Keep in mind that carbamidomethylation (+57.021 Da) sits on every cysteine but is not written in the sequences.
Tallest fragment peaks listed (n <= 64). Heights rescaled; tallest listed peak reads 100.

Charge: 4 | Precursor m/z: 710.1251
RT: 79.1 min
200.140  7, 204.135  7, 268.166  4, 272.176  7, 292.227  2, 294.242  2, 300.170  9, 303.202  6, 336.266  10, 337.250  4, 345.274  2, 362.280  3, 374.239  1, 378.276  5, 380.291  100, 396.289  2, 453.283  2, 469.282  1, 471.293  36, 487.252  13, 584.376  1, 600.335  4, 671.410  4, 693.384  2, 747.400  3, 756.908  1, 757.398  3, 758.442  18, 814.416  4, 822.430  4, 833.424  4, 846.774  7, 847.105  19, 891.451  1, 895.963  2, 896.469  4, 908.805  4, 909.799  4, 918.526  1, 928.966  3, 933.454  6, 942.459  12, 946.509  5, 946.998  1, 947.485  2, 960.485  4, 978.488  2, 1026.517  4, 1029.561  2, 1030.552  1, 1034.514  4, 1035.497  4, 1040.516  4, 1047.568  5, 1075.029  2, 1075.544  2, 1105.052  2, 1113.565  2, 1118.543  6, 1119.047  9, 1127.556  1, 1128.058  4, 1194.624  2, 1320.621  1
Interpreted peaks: 204.135 is y2 +GK, 303.202 is y3 +V, 374.239 is y4 +A, 471.293 is y5 +P, 584.376 is y6 +L, 671.410 is y7 +S, 758.442 is y8 +S, 756.908 is y15++, 822.430 is y16++ +M, 895.963 is y17++ +F, 846.774 is y23+++, 908.805 is y24+++ +W, 300.170 is b2 +LW, 833.424 is b6, 946.509 is b7 +L, 1047.568 is b8 +T, 1194.624 is b9 +F, 942.459 is b15++, 1040.516 is b17++ +PV, 1127.556 is b19++ +SS, 1075.544 is y20-H2O++, 1029.561 is b8-H2O, 1030.552 is b8-NH3, 933.454 is b15-H2O++, 1075.029 is b18-H2O++, 1118.543 is b19-H2O++, 1119.047 is b19-NH3++, 272.176 is a2, 918.526 is a7, 268.166 is int. PAV, 847.105 is y23+++ 13C
Rank 1: LWVDRYLTFMEERGSPVSSLPAVGK 99%
Mods: none
Chemical formula: C129H201N33O37S
Theoretical neutral mass: 2836.4582 Da
Precursor mass error: +4.6 ppm
Matched intensity: 48%
From protein: AT-rich interactive domain-containing protein 1B (ARID1B, Q8NFD5)
Protein positions: 1141-1165
Residues whose order the peaks leave open: V3-Y6, E11-S15, P16-V17, G24-K25

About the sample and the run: Sample origin: Homo sapiens. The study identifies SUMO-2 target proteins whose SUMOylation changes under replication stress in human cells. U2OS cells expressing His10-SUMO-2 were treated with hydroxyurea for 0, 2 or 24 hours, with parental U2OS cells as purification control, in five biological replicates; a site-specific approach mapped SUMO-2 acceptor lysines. Experimental condition: strain: U2OS; treatment: hydroxyurea; time: 2 h; extract: His10-SUMO-2 conjugate purification (denaturing). Digestion was done with trypsin. How were the ions fragmented? By HCD.